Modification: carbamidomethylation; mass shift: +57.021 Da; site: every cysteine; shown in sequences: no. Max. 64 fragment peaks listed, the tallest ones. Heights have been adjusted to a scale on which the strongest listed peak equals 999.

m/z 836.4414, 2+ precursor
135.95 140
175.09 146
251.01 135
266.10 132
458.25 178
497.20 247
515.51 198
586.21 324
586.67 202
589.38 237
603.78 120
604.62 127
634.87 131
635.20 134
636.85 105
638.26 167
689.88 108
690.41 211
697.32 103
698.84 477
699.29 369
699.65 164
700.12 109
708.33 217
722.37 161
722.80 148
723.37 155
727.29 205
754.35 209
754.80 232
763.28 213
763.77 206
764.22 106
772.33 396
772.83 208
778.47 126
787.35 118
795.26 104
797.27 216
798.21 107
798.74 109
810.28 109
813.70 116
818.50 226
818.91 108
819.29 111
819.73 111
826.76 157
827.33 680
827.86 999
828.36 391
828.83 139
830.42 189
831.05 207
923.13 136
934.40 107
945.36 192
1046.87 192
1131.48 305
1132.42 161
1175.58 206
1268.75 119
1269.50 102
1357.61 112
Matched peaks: y8 at 945.36; y10 +MV at 1175.58; b4 at 497.20; b6 +MV at 727.29; b10 at 1131.48; b12++ +HK at 698.84; y7-H2O at 830.42; prec-H2O++ at 827.86; b10 13C at 1132.42
Proposed peptides:
1. RQPDMVPLGHHKEK, 0.90
Chemical formula: C72H118N24O20S
Precursor error: +0.5 ppm
Bond coverage: 4 of 13
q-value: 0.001
Source protein: Polyunsaturated fatty acid lipoxygenase ALOX12 (ALOX12, P18054)
Location: 600-613
Protein's organism: Homo sapiens
Measured neutral mass: 1670.868 Da
Order not shown by the fragments: R1-D4, M5-V6, P7-H10, H11-K12, E13-K14

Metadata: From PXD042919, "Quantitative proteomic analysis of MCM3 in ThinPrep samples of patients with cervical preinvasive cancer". The sample material stems from Homo sapiens. Sample conditions: material: cervical cytology cells (ThinPrep liquid-based sample); method: Orbitrap Fusion, DDA. Digested with trypsin. MS2 resolution: low (0.5 m/z tolerance).